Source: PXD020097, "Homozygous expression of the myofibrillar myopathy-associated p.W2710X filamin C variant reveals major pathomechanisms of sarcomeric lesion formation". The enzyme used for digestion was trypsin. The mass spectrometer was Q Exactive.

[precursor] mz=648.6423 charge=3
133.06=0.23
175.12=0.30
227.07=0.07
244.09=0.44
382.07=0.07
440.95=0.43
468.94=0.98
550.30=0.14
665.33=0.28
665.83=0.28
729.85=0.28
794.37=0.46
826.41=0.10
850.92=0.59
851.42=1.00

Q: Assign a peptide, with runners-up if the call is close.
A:
- DQLEEFREAFELFDR: confident, 99%

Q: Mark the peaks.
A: y1 +R at 175.12 | y4 +LFD at 550.30 | y6 +FE at 826.41 | y10++ at 665.33 | y11++ +E at 729.85 | y12++ +E at 794.37 | y13++ +L at 850.92 | b2 +DQ at 244.09 | b2-NH3 at 227.07 | y10++ 13C at 665.83 | y13++ 13C at 851.42

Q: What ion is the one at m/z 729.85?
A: What appears at m/z 729.85 is y11++, namely the last 11 residues (EFREAFELFDR), charge 2+.

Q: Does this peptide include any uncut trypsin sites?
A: Total missed: 1 (after R7).